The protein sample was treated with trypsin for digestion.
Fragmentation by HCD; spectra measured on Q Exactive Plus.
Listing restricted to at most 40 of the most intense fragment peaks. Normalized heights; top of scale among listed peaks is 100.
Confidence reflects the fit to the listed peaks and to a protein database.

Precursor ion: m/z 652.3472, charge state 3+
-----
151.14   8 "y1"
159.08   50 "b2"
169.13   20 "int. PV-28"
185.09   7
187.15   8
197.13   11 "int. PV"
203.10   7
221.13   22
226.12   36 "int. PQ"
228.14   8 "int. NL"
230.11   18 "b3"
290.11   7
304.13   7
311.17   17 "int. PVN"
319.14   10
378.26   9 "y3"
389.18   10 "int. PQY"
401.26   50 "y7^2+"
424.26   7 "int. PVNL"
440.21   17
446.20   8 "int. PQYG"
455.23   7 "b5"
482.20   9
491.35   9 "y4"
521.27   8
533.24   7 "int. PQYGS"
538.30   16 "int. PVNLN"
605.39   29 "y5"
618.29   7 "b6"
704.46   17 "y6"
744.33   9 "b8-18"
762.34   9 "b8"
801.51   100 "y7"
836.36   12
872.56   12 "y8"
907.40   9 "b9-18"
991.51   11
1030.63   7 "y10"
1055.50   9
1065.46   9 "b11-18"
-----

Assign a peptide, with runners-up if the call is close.
TGAPQYGSYGTAPVNLNIK[+4.0251] [0.99]

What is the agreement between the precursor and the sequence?
From the calculated m/z, 652.3439, an error of +5.1 ppm follows.